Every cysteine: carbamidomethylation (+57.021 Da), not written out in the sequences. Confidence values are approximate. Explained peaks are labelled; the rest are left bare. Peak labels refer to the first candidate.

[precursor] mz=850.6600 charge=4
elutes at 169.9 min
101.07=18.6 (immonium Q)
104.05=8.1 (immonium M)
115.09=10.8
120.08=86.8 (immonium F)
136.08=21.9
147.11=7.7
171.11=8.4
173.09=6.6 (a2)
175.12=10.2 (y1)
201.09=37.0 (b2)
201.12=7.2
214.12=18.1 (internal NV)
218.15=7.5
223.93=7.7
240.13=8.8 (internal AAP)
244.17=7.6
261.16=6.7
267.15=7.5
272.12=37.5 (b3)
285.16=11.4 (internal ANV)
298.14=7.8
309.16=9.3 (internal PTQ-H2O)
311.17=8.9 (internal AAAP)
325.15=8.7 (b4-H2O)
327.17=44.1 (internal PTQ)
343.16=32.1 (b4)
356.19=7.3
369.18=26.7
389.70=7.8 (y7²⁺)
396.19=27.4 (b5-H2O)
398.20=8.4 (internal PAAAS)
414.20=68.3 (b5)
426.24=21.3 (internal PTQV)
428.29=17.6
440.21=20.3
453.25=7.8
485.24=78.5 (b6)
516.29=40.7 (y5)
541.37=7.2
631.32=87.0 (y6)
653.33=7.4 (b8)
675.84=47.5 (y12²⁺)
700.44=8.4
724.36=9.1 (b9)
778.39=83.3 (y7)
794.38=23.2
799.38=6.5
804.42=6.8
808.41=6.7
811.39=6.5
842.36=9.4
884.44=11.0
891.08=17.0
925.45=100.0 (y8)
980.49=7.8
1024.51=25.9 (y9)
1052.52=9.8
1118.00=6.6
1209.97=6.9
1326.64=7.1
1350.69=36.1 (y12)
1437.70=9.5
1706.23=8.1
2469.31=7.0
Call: AEAAAAPAAASGPNQMSFTFASPTQVFFN[+0.9840]GANVR
Reliability: strong
PTMs: deamidation on N29
Theoretical neutral mass: 3398.5990 Da
Explained intensity: 74%
From protein: ATP synthase F(1) complex subunit delta, mitochondrial (ATP5F1D, P30049)
Protein's organism: Homo sapiens
Order taken from the database: A1-E2, P7-A8, A10-S22, P23-Q25, G30-V33

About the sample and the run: The sample analysed here came from Homo sapiens. Sample details: strain: K562; material: nuclear fraction; extract: total protein; method: nanoLC-MS/MS Q Exactive Plus, data-dependent. Ions fragmented via HCD.